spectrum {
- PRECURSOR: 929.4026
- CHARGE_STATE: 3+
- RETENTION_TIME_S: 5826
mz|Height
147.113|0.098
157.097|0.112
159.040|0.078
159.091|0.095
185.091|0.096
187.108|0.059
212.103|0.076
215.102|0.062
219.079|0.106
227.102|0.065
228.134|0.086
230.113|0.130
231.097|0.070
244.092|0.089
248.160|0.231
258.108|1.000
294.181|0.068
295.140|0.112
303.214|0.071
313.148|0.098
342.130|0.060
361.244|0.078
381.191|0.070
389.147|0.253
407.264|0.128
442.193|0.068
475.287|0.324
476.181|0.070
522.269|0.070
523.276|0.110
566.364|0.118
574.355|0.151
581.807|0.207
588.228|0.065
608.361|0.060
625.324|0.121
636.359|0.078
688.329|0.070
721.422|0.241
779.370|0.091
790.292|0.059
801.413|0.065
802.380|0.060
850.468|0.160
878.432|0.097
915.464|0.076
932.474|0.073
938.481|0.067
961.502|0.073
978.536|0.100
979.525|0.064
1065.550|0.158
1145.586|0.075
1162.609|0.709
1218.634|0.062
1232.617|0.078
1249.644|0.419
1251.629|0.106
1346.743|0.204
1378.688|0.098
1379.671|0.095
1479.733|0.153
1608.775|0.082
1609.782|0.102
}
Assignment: [Carbamyl]-DVMSDETNNEETESPSQEFVNITK - highly likely
Elemental formula: C113H176N30O50S | Precursor error: -0.5 ppm | Matched intensity: 71% | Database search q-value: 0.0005 | Taxon: Rattus norvegicus | Measured neutral mass: 2785.186 Da | Residues the ladder does not order: D5-E10, S16-Q17
Peak annotations: 147.113 [y1], 157.097 [int. SP-CO], 159.040 [b1], 185.091 [int. SP], 219.079 [int. MS], 228.134 [int. NI], 230.113 [a2], 231.097 [int. ET], 244.092 [int. NE], 248.160 [y2], 258.108 [b2], 295.140 [int. PSQ-H2O], 313.148 [int. PSQ], 361.244 [y3], 389.147 [b3], 442.193 [int. PSQE], 475.287 [y4], 476.181 [b4], 574.355 [y5], 581.807 [y10²⁺], 625.324 [y11²⁺], 688.329 [int. PSQEFV], 721.422 [y6], 850.468 [y7], 961.502 [y8-NH3], 1065.550 [y9], 1145.586 [y10-NH3], 1162.609 [y10], 1232.617 [y11-NH3], 1249.644 [y11], 1378.688 [y12], 1479.733 [y13], 1608.775 [y14], 1609.782 [y14 iso1]

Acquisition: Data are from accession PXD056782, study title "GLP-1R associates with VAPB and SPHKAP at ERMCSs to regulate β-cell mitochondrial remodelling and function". Taxonomy: Rattus norvegicus. Experimental condition: material: beta cell line (insulinoma cells); extract: anti-FLAG co-immunoprecipitate, on-bead tryptic digest. The proteins were cleaved with trypsin. Spectra were acquired by HCD fragmentation; the instrument was Q Exactive.